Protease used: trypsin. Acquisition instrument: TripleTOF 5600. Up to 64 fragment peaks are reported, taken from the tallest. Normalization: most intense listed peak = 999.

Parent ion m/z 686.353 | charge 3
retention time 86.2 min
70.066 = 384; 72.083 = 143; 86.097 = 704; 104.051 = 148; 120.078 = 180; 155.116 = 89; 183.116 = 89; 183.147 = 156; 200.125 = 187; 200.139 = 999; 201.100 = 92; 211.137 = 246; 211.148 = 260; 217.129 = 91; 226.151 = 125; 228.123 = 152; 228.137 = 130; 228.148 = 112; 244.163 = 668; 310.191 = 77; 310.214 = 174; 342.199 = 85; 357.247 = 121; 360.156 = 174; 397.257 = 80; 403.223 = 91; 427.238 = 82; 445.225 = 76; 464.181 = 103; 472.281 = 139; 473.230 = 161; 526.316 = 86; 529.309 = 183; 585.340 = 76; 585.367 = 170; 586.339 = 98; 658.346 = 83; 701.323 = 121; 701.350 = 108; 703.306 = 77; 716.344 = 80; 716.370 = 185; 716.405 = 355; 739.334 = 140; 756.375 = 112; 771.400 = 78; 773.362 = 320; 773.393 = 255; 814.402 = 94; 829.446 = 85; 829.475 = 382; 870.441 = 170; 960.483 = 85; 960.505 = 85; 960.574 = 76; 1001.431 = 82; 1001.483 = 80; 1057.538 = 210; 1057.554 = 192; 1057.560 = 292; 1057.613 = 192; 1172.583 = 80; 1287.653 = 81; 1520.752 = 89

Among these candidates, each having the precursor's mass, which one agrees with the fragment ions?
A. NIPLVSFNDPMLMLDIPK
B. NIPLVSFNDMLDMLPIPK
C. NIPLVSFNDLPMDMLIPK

Answer A: NIPLVSFNDPMLMLDIPK.

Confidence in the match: 0.99
Labelled peaks: P immonium at 70.066, V immonium at 72.083, L/I immonium at 86.097, M immonium at 104.051, F immonium at 120.078, a(2) at 200.139, y(2)-H2O at 226.151, y(4)-NH3++ at 228.123, b(2) at 228.137, y(2) at 244.163, internal-PLV at 310.214, internal-LDI at 342.199, y(3) at 357.247, internal-MLD at 360.156, internal-SFND at 464.181, y(4) at 472.281, internal-PMLM at 473.230, y(9)++ at 529.309, y(5) at 585.367, internal-PLVSFN at 658.346, y(6) at 716.405, y(7) at 829.475, y(8) at 960.505, y(9) at 1057.560, y(10) at 1172.583, y(13) at 1520.752